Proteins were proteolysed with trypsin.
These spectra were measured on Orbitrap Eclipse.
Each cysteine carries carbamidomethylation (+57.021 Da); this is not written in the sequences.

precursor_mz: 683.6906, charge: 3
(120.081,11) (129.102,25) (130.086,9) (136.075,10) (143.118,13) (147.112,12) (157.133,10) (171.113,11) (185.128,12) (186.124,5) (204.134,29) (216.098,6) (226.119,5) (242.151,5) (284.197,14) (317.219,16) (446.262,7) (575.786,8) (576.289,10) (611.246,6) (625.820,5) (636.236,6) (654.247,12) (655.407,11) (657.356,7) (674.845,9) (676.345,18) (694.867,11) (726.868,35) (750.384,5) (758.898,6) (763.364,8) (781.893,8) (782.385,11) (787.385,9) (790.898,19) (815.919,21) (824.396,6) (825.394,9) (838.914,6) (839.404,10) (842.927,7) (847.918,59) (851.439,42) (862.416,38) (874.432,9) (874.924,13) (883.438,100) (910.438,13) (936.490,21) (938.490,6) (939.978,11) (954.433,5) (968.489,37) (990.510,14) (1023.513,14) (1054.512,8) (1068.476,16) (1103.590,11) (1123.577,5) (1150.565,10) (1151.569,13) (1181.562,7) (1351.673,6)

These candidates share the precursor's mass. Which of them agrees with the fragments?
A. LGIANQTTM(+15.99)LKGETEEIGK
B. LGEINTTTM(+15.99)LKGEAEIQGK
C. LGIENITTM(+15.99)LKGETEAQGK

LGIANQTTM(+15.99)LKGETEEIGK, labeled A.

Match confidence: almost certain
Fragment ions: y1 147.11; y2 204.13; y3 317.22; y4 446.26; y6 676.35; y8 862.42; y9 990.51; y10 1103.59; y11++ 625.82; y12 1351.67; y13++ 726.87; y14++ 790.90; y15++ 847.92; y16++ 883.44; y17++ 939.98; y18++ 968.49; b2 171.11; b3 284.20; y1-H2O 129.10; y1-NH3 130.09; y2-H2O 186.12; y7-H2O 787.39; y13-CH4SO++ 694.87; y14-CH4SO++ 758.90; y14-H2O++ 781.89; y14-NH3++ 782.39; y15-CH4SO++ 815.92; y15-H2O++ 838.91; y15-NH3++ 839.40; y16-CH4SO++ 851.44; y16-H2O++ 874.43; y16-NH3++ 874.92; y18-CH4SO++ 936.49; a2 143.12; IA-CO internal 157.13; IA internal 185.13; GIA internal 242.15